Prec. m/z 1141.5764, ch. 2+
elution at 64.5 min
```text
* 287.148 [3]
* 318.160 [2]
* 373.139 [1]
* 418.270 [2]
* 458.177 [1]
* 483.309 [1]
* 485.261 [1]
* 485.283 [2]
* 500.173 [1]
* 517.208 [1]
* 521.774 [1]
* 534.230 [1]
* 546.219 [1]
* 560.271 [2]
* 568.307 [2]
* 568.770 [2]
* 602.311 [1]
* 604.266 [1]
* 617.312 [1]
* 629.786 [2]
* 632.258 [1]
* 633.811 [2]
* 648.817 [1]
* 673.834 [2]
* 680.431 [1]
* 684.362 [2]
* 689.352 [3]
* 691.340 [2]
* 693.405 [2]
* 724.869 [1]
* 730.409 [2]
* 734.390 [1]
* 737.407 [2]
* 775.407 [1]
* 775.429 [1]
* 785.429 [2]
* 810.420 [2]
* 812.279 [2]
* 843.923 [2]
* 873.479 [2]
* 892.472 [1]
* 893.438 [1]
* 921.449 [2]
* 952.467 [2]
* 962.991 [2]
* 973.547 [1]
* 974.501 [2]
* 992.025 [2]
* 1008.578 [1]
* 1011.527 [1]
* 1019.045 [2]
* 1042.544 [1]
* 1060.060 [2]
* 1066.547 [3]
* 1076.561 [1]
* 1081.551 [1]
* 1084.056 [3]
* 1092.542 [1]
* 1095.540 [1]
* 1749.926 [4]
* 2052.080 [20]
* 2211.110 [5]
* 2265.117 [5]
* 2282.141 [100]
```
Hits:
1) DDFRLKYENEVALRQSVEA, probability 90%
Modifications: none | Calculated monoisotopic mass: 2281.1339 Da | Backbone bonds with an ion: 7 of 18 | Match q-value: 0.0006 | Measured neutral mass: 2281.138 Da | Order taken from the database: F3-R4, L5-K6, Y7-V11, A12-L13, R14-S16, V17-A19
Identified fragments:
- y3+, 318.160
- b4-NH3+, 517.208
- b4+, 534.230
- y6+, 689.352
- b6+, 775.407
- y8+, 873.479
- b7-NH3+, 921.449
- y18++, 1084.056
- y17+, 2052.080
- p+, 2282.141

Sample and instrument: Sample conditions: organism: adeno-associated virus (recombinant vector); strain: AAV serotype 5; material: purified recombinant AAV vector preparation. Proteins were subjected to digestion with Asp-N. Instrument for these spectra: timsTOF fleX MALDI-2.